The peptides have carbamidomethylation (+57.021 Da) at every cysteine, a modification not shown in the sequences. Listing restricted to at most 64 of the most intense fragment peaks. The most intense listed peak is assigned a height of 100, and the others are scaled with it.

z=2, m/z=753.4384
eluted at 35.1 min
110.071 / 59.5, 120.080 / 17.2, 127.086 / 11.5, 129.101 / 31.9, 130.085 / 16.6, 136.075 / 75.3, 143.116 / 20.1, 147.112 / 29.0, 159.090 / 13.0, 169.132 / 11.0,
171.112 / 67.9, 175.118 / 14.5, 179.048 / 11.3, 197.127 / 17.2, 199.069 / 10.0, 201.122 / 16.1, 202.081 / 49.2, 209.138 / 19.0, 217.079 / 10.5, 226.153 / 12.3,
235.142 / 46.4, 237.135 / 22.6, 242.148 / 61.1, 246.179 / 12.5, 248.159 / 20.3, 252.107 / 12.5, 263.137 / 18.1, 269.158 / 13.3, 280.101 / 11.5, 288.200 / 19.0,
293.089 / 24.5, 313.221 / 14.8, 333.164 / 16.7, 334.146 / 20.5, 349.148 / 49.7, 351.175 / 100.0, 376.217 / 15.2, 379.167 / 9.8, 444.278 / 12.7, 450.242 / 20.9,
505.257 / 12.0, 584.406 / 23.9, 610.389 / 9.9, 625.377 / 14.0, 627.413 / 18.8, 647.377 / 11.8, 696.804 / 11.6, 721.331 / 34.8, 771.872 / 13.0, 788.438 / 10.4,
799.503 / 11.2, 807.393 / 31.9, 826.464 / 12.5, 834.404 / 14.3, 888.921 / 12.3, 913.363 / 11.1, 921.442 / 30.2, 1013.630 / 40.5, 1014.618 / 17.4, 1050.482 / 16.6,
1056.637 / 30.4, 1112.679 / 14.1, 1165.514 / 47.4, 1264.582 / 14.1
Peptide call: VNHVTLSQPK(+43.01)IVK 40%
Explained peaks:
110.071 / 59.5 [imm. H], 120.080 / 17.2 [?], 127.086 / 11.5 [?], 129.101 / 31.9 [y1-18], 130.085 / 16.6 [y1-17], 136.075 / 75.3 [?], 143.116 / 20.1 [?], 147.112 / 29.0 [y1], 159.090 / 13.0 [?], 169.132 / 11.0 [?],
171.112 / 67.9 [?], 175.118 / 14.5 [?], 179.048 / 11.3 [?], 197.127 / 17.2 [?], 199.069 / 10.0 [?], 201.122 / 16.1 [?], 202.081 / 49.2 [?], 209.138 / 19.0 [?], 217.079 / 10.5 [?], 226.153 / 12.3 [?],
235.142 / 46.4 [?], 237.135 / 22.6 [?], 242.148 / 61.1 [?], 246.179 / 12.5 [y2], 248.159 / 20.3 [?], 252.107 / 12.5 [?], 263.137 / 18.1 [?], 269.158 / 13.3 [?], 280.101 / 11.5 [?], 288.200 / 19.0 [?],
293.089 / 24.5 [?], 313.221 / 14.8 [?], 333.164 / 16.7 [b3-18], 334.146 / 20.5 [b3-17], 349.148 / 49.7 [?], 351.175 / 100.0 [b3], 376.217 / 15.2 [?], 379.167 / 9.8 [?], 444.278 / 12.7 [?], 450.242 / 20.9 [b4],
505.257 / 12.0 [?], 584.406 / 23.9 [?], 610.389 / 9.9 [y5-17], 625.377 / 14.0 [?], 627.413 / 18.8 [y5], 647.377 / 11.8 [?], 696.804 / 11.6 [?], 721.331 / 34.8 [?], 771.872 / 13.0 [?], 788.438 / 10.4 [?],
799.503 / 11.2 [?], 807.393 / 31.9 [?], 826.464 / 12.5 [?], 834.404 / 14.3 [?], 888.921 / 12.3 [?], 913.363 / 11.1 [?], 921.442 / 30.2 [?], 1013.630 / 40.5 [?], 1014.618 / 17.4 [?], 1050.482 / 16.6 [?],
1056.637 / 30.4 [y9], 1112.679 / 14.1 [?], 1165.514 / 47.4 [?], 1264.582 / 14.1 [?]

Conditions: The sample was sourced from Homo sapiens. Saliva from people presenting with symptoms suggestive of tuberculosis was profiled by label-free shotgun proteomics to find candidate diagnostic protein biomarkers. Eleven confirmed TB cases were age-matched with eleven patients with other respiratory diseases, and pooled TB and non-TB samples were also run. Sample details: material: saliva. The protease here was trypsin. The spectra come from Q Exactive, and fragmentation was by HCD.